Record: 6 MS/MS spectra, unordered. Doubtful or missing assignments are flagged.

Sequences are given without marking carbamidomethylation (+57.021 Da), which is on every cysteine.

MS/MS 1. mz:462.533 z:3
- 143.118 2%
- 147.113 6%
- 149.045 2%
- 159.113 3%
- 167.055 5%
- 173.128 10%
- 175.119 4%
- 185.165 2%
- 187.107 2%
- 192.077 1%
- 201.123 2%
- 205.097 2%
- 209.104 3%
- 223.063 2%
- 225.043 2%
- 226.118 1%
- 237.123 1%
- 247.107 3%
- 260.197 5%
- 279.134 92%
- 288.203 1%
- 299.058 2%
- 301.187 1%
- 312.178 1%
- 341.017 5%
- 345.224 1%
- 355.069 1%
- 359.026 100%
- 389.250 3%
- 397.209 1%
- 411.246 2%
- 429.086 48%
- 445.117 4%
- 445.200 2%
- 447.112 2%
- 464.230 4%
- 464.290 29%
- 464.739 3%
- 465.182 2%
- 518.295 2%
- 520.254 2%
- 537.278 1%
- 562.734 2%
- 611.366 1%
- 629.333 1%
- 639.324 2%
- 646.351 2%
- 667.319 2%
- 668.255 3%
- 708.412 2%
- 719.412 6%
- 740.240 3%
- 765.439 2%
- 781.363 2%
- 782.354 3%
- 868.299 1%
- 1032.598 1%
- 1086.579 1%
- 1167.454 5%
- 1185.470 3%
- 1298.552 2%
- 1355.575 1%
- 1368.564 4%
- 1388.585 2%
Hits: {"SLEEQDQETLR + a calcium ion in place of two protons (+37.947 Da) (site open)": "40%"}
Labelled peaks: 173.128 = a2, 1167.454 = y9-H2O, 175.119 = y1, 740.240 = b6, 1185.470 = y9, 389.250 = y3, 518.295 = y4, 646.351 = y5, 1298.552 = y10, 201.123 = b2, 868.299 = b7, 288.203 = y2

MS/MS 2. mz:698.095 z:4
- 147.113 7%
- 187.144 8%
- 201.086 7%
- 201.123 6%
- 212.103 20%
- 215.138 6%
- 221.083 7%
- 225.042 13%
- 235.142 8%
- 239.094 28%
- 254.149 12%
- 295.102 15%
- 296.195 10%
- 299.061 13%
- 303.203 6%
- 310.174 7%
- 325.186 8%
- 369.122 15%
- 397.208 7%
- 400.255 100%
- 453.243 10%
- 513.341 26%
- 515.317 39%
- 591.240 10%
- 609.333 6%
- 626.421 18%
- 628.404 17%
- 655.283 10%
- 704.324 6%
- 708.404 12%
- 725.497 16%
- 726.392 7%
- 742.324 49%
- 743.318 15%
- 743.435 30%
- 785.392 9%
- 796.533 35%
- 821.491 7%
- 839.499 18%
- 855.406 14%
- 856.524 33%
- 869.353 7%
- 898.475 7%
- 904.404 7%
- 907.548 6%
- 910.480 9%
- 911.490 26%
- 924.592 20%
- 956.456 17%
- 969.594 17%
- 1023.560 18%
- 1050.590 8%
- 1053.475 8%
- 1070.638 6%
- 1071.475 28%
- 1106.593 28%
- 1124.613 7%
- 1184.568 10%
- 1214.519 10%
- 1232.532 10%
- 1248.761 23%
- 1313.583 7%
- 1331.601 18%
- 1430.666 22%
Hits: {"ACRLAKAAFDDAIAELDTLSEESYK isolated at M+2": "90%"}
Molecular formula: C120H191N31O43S | Taxon: Homo sapiens | Residues whose order the peaks leave open: A1-E15
Labelled peaks: 742.324 = y6, 1071.475 = y9, 956.456 = y8, 855.406 = y7, 655.283 = y5, 1184.568 = y10, 1053.475 = y9-H2O, 310.174 = y2, 397.208 = y3, 147.113 = y1

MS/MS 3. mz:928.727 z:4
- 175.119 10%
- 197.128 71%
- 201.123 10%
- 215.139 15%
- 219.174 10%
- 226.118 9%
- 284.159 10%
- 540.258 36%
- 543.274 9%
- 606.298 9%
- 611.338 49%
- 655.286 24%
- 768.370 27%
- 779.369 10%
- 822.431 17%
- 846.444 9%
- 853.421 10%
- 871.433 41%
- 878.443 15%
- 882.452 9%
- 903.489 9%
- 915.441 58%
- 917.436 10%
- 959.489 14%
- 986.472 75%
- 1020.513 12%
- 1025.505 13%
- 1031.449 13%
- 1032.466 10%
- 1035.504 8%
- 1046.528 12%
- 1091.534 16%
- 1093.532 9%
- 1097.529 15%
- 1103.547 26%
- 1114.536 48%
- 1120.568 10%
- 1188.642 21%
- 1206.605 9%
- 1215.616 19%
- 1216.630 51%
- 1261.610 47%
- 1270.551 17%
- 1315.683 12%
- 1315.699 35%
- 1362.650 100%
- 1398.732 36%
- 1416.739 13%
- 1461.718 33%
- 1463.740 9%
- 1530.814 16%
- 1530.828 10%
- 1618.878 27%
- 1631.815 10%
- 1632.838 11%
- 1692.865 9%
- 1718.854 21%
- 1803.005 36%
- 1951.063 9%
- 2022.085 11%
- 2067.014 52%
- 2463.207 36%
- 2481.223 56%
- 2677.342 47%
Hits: none found

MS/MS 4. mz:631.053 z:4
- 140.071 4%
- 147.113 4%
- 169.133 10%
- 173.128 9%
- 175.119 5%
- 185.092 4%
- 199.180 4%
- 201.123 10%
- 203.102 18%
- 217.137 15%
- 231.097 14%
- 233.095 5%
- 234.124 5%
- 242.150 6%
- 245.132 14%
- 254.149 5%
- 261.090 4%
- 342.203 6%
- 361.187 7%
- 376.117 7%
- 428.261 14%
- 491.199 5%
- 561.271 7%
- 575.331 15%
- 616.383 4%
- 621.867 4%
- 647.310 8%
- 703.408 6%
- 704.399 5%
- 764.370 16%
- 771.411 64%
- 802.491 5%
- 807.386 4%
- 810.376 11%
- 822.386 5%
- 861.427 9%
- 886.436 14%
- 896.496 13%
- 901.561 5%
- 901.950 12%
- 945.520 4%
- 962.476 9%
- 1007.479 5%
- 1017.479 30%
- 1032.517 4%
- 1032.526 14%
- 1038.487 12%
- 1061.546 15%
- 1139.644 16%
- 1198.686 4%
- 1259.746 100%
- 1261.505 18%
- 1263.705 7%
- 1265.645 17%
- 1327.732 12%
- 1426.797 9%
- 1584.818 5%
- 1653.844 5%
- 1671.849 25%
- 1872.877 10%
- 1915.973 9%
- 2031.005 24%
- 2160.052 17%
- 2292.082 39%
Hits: {"TEMEDLMSSKDDVGK(+14.02)SVHELEK": "20%", "TEMEDLMSSKDDVGKSVHE(+14.02)LEK": "5%", "TEMEDLMSSKDDVGKSVHELE(+14.02)K": "5%"}
The fragments leave the site open.
Labelled peaks under the best match: 1671.849 = y15, 2031.005 = y18, 203.102 = a2, 2160.052 = y19, 1139.644 = y10, 764.370 = y20+++, 231.097 = b2, 901.950 = y16++, 1915.973 = y17, 376.117 = int. MED, 1584.818 = y14, 1653.844 = y15-H2O, 1007.479 = y18-NH3++, 807.386 = y21+++, 147.113 = y1

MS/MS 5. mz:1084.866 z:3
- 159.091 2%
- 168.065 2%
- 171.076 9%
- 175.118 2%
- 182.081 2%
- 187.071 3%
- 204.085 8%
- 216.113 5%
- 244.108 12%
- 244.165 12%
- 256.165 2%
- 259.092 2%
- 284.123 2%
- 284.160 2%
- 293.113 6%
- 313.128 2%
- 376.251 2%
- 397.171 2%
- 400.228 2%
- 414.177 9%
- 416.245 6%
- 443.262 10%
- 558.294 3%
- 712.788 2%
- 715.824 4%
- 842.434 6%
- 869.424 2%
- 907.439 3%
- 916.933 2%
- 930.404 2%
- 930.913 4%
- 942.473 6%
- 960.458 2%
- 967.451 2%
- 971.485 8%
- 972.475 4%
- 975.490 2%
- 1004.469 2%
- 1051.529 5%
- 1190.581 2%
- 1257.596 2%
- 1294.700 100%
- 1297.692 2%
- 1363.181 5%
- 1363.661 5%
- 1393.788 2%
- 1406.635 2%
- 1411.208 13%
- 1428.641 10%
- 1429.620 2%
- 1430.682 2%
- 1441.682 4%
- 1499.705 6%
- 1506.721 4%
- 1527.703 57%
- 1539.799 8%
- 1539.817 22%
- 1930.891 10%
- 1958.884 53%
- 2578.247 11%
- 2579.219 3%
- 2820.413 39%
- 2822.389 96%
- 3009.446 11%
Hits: {"GWSTPPICSFTK(+14.02)GECHVPILEANVDAQPK": "30%", "GWSTPPICSFTKGE(+14.02)CHVPILEANVDAQPK": "5%"}
The fragments leave the site open.
Labelled peaks under the best match: 1294.700 = y12, 1958.884 = b17, 1411.208 = y25++, 244.108 = b2, 244.165 = y2, 2578.247 = b23-H2O, 3009.446 = b27, 443.262 = y4, 1930.891 = a17, 414.177 = b4-H2O, 971.485 = y9, 842.434 = y8, 1051.529 = y19-H2O++, 216.113 = a2, 930.913 = b16++ iso1, 558.294 = y5, 187.071 = int. GE, 2579.219 = b23-NH3, 159.091 = imm. W, 930.404 = b16++, 313.128 = b3-H2O, 1257.596 = y22++, 1393.788 = y13

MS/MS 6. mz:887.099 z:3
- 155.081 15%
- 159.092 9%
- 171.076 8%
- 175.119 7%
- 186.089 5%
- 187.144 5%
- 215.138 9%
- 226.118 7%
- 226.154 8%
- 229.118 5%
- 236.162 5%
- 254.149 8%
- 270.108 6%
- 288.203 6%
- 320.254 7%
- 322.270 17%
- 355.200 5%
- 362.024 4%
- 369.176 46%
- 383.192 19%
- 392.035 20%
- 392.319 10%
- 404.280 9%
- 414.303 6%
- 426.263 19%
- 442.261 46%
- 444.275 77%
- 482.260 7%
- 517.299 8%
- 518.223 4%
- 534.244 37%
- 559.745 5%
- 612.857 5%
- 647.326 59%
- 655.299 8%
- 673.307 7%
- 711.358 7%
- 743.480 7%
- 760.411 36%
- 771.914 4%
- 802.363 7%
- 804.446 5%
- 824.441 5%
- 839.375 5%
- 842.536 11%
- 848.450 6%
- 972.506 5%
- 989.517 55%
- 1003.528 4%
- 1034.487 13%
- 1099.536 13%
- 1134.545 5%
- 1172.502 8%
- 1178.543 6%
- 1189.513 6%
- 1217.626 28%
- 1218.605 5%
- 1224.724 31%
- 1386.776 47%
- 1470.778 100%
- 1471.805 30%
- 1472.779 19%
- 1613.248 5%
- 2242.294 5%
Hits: {"STGDVNVEMNAAPGVDLTQLLNNMR": "90%"}
Molecular formula: C109H183N33O40S2 | Taxon: Homo sapiens | Specificity: one end was not made by the enzyme | Residues whose order the peaks leave open: S1-V7, M9-A12, P13-V15, D16-L17, T18-Q19, N22-M24
Labelled peaks: 1470.778 = y13, 647.326 = y5, 989.517 = y8, 369.176 = int. PGVD, 534.244 = y4, 760.411 = y6, 1217.626 = y10, 171.076 = b2-H2O, 254.149 = int. PGV, 655.299 = b7-H2O, 175.119 = y1, 802.363 = b8, 226.118 = int. APG, 482.260 = int. PGVDL, 673.307 = b7, 1189.513 = b12

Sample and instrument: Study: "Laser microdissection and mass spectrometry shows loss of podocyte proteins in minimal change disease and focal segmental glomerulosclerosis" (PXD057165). The sample material stems from Homo sapiens. The digest was prepared with trypsin. Measurements were performed with Q Exactive as the instrument.